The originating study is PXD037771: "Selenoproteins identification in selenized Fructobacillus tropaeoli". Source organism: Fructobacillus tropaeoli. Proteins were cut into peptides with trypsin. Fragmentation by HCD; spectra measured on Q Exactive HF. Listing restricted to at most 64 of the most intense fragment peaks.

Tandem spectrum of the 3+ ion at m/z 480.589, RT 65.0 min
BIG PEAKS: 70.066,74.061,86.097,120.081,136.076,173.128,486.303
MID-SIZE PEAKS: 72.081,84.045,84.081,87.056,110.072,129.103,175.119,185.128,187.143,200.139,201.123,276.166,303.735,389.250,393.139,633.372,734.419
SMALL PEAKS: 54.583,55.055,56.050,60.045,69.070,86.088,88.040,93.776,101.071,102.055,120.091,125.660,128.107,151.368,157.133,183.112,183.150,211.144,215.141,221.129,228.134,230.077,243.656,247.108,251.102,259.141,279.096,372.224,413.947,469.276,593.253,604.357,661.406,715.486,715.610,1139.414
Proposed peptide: SIYDNITFPLTR (99%)
Modified residues: none; Elemental formula: C66H102N16O20; Theoretical neutral mass: 1438.7456 Da; Intensity explained: 77%; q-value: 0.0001; Protein: ATPase component (PstB) (FTRO_0013610, A0A3F3GZ30); Observed mass: 1438.745 Da
Peak labels: 175.119 y1, 276.166 y2, 389.250 y3, 486.303 y4, 243.656 y4++, 633.372 y5, 734.419 y6, 201.123 b2, 593.253 b5, 259.141 y2-NH3, 372.224 y3-NH3, 469.276 y4-NH3, 183.112 b2-H2O, 60.045 a1, 173.128 a2, 183.150 int. PL-CO, 187.143 int. IT-CO, 200.139 int. NI-CO, 211.144 int. PL, 215.141 int. IT, 228.134 int. NI, 230.077 int. DN, 251.102 int. YD-CO, 279.096 int. YD, 393.139 int. YDN, 70.066 P immonium, 74.061 T immonium, 86.097 L/I immonium, 87.056 N immonium, 88.040 D immonium, 120.081 F immonium, 136.076 Y immonium